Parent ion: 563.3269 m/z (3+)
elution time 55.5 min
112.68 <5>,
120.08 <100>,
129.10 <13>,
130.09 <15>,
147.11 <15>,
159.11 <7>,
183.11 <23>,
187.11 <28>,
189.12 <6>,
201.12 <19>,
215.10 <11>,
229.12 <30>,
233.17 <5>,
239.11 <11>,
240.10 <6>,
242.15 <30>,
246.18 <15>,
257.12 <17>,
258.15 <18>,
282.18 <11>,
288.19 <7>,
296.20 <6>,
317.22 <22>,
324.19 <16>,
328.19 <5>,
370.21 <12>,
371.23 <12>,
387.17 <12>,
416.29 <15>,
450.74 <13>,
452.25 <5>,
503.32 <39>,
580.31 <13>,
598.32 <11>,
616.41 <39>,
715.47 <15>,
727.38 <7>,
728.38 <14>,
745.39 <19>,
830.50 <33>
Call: EVIQQFIDVLSVAVK
P(correct): 99%
Molecular formula: C78H130N18O23; Mass error: +1.9 ppm; Source protein: Asparagine synthetase domain-containing protein 1 (ASNSD1, Q9NWL6); Position in protein: 281-295; Species: Homo sapiens; Order taken from the database: E1-V2, I3-Q5
Explained peaks:
y1	147.11
y2	246.18
y3	317.22
y3^2	159.11
y4	416.29
y5	503.32
y6	616.41
y7	715.47
y8	830.50
b2	229.12
b5	598.32
b6	745.39
y1-H2O	129.10
y1-NH3	130.09
b3-H2O	324.19
b4-H2O	452.25
b5-H2O	580.31
b6-H2O	727.38
a2	201.12
int(SV)	187.11
int(DV)	215.10
int(IQ)	242.15
int(QQ)	257.12
int(SVA)	258.15
int(IDV)	328.19
int(IQQ)	370.21
int(LSVA)	371.23
Imm-F	120.08

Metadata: The sample comes from Homo sapiens. Proteins were digested with trypsin. Fragmented by HCD.